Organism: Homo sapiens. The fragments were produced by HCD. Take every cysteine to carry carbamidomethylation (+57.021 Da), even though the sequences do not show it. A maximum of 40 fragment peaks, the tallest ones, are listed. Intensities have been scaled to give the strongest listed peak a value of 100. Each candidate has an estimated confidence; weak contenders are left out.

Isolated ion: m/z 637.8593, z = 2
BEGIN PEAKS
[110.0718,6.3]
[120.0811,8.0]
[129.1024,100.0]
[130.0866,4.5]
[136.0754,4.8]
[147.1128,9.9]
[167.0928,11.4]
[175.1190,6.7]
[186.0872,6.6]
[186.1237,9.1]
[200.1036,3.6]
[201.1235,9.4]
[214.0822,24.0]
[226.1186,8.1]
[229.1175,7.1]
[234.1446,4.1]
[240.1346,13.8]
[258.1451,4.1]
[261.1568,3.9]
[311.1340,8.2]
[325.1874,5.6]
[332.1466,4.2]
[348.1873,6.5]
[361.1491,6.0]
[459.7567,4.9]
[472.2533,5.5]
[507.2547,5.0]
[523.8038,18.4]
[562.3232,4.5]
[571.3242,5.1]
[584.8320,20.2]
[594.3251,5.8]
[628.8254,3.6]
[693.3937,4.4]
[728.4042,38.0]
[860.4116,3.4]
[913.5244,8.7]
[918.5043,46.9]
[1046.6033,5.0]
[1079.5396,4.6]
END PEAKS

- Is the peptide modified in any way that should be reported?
  Negative.

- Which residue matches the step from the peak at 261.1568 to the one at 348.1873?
  Peak-to-peak difference 87.0305; matches serine (S), residue mass 87.0320.

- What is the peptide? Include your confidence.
  VEKPQVFVSNK, high, 99%

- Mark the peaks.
  147.1128 -> y1, 261.1568 -> y2, 348.1873 -> y3, 594.3251 -> y5, 693.3937 -> y6, 918.5043 -> y8, 459.7567 -> y8^2+, 1046.6033 -> y9, 523.8038 -> y9^2+, 229.1175 -> b2, 129.1024 -> y1-18, 130.0866 -> y1-17, 201.1235 -> a2, 325.1874 -> PQV internal, 472.2533 -> PQVF internal, 571.3242 -> PQVFV internal, 120.0811 -> imm. F

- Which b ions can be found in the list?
  b2.

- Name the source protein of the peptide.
  Mannose-1-phosphate guanylyltransferase catalytic subunit beta (GMPPB, Q9Y5P6), residues 160 to 170.

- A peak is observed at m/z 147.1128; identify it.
  The annotation at m/z 147.1128 is y1, which stands for the last residue (K), charge 1+.

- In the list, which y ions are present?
  y1, y2, y3, y5, y6, y8 and y9.